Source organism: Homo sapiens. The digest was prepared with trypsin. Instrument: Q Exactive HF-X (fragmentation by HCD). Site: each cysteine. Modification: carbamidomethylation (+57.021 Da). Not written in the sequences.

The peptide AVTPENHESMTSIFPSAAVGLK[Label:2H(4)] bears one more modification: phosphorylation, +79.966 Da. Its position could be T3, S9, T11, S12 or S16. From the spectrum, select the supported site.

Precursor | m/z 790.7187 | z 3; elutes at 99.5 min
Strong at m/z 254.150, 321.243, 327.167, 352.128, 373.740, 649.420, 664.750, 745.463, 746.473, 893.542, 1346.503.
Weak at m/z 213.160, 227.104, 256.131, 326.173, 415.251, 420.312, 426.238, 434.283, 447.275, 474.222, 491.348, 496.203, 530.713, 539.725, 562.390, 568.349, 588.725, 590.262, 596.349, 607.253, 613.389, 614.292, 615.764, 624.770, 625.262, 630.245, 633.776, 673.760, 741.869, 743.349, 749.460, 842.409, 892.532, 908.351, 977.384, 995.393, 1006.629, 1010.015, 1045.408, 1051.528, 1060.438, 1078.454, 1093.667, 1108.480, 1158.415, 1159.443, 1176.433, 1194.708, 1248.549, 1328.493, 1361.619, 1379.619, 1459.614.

Site assignment: T3 (AVT[Phospho]PENHESMTSIFPSAAVGLK[Label:2H(4)]). Agreement with b3 at 352.128 and y19^2 at 1010.015 is found for T3 but not for S9. When tested against b3 at 352.128, b10 at 1176.433 and y12 at 1194.708, the placement at T3 holds and the placement at T11 does not. There is a fit between b3 at 352.128, y11 at 1093.667 and y12 at 1194.708 and T3, and none between b3 at 352.128, y11 at 1093.667 and y12 at 1194.708 and S12.

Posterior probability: 0.99
Peak assignments: 321.243 -> y3, 420.312 -> y4, 491.348 -> y5, 562.390 -> y6, 649.420 -> y7, 746.473 -> y8, 373.740 -> y8^2, 893.542 -> y9, 447.275 -> y9^2, 1006.629 -> y10, 1093.667 -> y11, 1194.708 -> y12, 1010.015 -> y19^2, 352.128 -> b3, 1045.408 -> b9, 1176.433 -> b10, 588.725 -> b10^2, 1051.528 -> y20-H3PO4^2, 254.150 -> b3-H3PO4, 474.222 -> b9-H3PO4^2, 1078.454 -> b10-H3PO4, 590.262 -> b11-H3PO4^2, 630.245 -> b11-H2O^2, 1346.503 -> b12-H2O, 633.776 -> b12-H3PO4^2, 673.760 -> b12-H2O^2, 1379.619 -> b13-H3PO4, 1459.614 -> b13-H2O, 227.104 -> internal-PE, 256.131 -> internal-PSA, 327.167 -> internal-PSAA, 426.238 -> internal-PSAAV, 607.253 -> internal-PENHE